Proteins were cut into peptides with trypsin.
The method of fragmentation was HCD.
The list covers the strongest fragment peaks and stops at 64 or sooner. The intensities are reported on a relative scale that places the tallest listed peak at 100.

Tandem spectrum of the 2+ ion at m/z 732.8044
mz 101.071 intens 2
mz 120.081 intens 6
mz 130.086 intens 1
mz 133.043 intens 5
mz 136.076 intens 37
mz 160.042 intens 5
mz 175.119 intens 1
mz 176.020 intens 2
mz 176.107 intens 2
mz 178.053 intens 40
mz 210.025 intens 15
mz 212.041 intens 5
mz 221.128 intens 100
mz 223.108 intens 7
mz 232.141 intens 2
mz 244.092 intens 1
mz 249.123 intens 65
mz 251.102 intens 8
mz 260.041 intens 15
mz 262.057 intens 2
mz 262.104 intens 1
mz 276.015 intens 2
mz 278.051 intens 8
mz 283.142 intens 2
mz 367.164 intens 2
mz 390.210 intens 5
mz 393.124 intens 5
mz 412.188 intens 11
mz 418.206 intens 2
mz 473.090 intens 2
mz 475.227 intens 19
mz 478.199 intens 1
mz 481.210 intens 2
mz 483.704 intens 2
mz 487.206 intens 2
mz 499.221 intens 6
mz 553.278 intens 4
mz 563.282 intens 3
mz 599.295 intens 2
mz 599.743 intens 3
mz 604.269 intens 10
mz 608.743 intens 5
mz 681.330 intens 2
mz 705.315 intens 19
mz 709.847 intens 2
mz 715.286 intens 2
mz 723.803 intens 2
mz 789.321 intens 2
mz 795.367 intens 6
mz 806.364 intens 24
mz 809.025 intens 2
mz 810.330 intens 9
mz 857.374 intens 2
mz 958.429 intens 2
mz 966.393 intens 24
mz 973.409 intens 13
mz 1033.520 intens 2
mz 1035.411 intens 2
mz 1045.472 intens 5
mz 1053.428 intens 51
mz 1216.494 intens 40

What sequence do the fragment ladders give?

The precursor's neutral mass is 1463.594 Da, given m/z 732.8044 and charge 2+.

Reading from the C-terminal end, the y series starts at water plus a proton (19.018):
y2 262.104: +243.086 = possibly D + Q, or E + N, or G + W (order not shown)
y3 418.206: +156.102 = R
y4 475.227: +57.021 = G
y5 604.269: +129.042 = E
y6 705.315: +101.046 = T
y7 806.364: +101.049 = T
y8 966.393: +160.029 = C(+57.02)
y9 1053.428: +87.035 = S
y10 1216.494: +163.066 = Y
How far from the last y ion to MH+? 248.11 = possibly F + T (order not shown)

b ladder from the N-terminus, baseline proton = 1.007:
b2 249.123: +248.116 = possibly F + T (order not shown)
b3 412.188: +163.065 = Y
b4 499.221: +87.033 = S

From these steps alone: {248.116}YSC(cam)TTEGR{243.086}.

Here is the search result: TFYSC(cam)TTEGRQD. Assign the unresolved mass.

The gap of 248.116 is TF, calculated 248.116.
The gap of 243.086 is QD, calculated 243.086.
Its calculated mass is 1463.599 Da, and the precursor gives 1463.594.

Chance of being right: 0.99
Fragment ions: 101.071 immonium Q, 120.081 immonium F, 133.043 immonium C(cam), 136.076 immonium Y, 221.128 a(2)+, 223.108 internal YS-CO, 244.092 y(2)-H2O+, 249.123 b(2)+, 251.102 internal YS, 262.104 y(2)+, 412.188 b(3)+, 418.206 y(3)+, 475.227 y(4)+, 481.210 b(4)-H2O+, 483.704 y(8)++, 499.221 b(4)+, 599.743 y(10)-H2O++, 604.269 y(5)+, 608.743 y(10)++, 705.315 y(6)+, 723.803 precursor-H2O++, 806.364 y(7)+, 966.393 y(8)+, 1035.411 y(9)-H2O+, 1053.428 y(9)+, 1216.494 y(10)+